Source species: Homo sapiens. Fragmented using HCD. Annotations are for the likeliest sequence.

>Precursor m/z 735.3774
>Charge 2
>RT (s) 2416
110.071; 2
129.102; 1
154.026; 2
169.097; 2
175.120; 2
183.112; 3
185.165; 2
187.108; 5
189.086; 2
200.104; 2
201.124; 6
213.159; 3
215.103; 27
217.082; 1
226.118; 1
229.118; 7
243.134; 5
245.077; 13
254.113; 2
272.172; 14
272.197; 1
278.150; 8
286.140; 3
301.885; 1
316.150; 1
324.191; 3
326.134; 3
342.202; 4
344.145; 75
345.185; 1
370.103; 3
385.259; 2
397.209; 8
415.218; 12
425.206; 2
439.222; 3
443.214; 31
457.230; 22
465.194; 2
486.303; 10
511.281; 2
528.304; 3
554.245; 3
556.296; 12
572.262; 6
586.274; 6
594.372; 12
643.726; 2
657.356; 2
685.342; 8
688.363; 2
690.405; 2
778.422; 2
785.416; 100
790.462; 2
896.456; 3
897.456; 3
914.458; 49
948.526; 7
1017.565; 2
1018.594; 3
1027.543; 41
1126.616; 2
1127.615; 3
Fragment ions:
- y1, 175.12
- int(VI-CO), 185.17
- a2, 187.11
- int(DT-CO), 189.09
- int(EV-CO), 201.12
- int(VI), 213.16
- b2, 215.10
- int(DT), 217.08
- int(EV), 229.12
- int(IE), 243.13
- int(DE), 245.08
- y2, 272.17
- a3, 316.15
- int(EVI-H2O), 324.19
- b3-H2O, 326.13
- int(EVI), 342.20
- b3, 344.15
- y3, 385.26
- a4, 415.22
- b4-H2O, 425.21
- b4, 443.21
- int(DEVI), 457.23
- y4, 486.30
- a5, 528.30
- b5, 556.30
- b6, 685.34
- y6, 688.36
- y7, 785.42
- y8-H2O, 896.46
- y8-H2O 13C, 897.46
- y8, 914.46
- y9, 1027.54
- y10, 1126.62
Candidate sequences:
1) VDEVIEPSDTLPR [0.99]
PTMs: none
Monoisotopic mass: 1468.7409 Da
Precursor mass error: -0.5 ppm
Bond coverage: 10 of 12
Source protein: Ubiquitin carboxyl-terminal hydrolase 10 (USP10, Q14694)
Protein's organism: Homo sapiens
Neutral mass: 1468.740 Da
Order taken from the database: V1-D2, S8-D9